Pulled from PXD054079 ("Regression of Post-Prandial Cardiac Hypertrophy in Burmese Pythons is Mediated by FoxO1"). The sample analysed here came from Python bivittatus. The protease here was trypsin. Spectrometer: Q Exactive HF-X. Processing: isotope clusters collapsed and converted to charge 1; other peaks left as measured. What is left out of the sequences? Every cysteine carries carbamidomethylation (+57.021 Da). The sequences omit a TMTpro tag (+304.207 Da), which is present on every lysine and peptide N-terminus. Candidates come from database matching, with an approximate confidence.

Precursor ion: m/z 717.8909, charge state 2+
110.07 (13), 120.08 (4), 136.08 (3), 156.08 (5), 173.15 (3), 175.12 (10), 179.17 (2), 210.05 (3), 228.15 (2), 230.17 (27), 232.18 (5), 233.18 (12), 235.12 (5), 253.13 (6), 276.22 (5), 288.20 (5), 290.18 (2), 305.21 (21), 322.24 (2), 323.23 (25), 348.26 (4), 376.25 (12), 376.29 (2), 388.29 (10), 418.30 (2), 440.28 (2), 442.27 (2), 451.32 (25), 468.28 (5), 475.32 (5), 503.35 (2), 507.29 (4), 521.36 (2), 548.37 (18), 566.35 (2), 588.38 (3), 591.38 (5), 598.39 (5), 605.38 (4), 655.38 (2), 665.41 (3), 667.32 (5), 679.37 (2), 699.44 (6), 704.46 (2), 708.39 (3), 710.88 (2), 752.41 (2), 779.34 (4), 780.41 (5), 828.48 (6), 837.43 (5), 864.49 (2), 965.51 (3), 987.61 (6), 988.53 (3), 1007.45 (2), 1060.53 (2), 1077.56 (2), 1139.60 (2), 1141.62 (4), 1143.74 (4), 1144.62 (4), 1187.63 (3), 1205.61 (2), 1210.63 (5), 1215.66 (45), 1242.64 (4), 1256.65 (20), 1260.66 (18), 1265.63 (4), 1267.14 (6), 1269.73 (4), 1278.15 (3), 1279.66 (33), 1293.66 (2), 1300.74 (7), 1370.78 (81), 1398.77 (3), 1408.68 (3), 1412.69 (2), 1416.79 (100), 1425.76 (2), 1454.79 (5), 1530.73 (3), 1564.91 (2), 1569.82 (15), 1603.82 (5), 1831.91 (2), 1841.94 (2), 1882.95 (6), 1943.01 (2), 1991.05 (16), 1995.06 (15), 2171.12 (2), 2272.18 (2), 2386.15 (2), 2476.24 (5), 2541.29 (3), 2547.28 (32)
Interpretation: AMCLGM[+15.9949]K
Estimated confidence: 90%
Modified residues: oxidation on M6; Formula: C48[13C]14H109N11[15N]4O16S3; Calculated mass: 1433.7690 Da; Precursor mass error: -1.2 ppm; Matched intensity: 12%; Measured neutral mass: 1433.767 Da
Peak labels:
m/z 305.21: whole tag
m/z 348.26: a1
m/z 376.25: b1
m/z 451.32: y1
m/z 507.29: b2
m/z 591.38: y3-CH4SO
m/z 655.38: y3
m/z 667.32: b3
m/z 704.46: y4-CH4SO
m/z 752.41: a4
m/z 780.41: b4
m/z 837.43: b5
m/z 864.49: y5-CH4SO